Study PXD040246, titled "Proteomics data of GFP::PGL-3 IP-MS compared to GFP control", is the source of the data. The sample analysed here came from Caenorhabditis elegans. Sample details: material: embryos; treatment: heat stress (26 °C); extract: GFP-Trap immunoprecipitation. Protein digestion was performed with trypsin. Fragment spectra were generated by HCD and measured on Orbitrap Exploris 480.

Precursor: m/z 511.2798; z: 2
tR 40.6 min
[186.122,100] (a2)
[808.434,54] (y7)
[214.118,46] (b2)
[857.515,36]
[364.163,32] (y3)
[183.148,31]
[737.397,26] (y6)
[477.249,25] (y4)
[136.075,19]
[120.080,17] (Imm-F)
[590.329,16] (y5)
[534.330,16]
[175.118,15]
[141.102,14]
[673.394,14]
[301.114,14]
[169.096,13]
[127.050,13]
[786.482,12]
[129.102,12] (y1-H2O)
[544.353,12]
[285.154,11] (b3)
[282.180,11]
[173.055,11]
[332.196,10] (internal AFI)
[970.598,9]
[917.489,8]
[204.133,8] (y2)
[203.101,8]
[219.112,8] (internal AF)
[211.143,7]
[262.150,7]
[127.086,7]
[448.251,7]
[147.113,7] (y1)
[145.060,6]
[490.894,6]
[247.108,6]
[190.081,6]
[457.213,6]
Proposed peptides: {"NVAFIIC[Carbamidomethyl]GK": "very high"}
Mods: carbamidomethylation on C7; Chemical formula: C46H76N12O12S; Error: +2.4 ppm; Bond coverage: 7 of 8; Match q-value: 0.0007; From protein: Putative 6-phosphogluconolactonase (Y57G11C.3, O18229); Position in protein: 205-213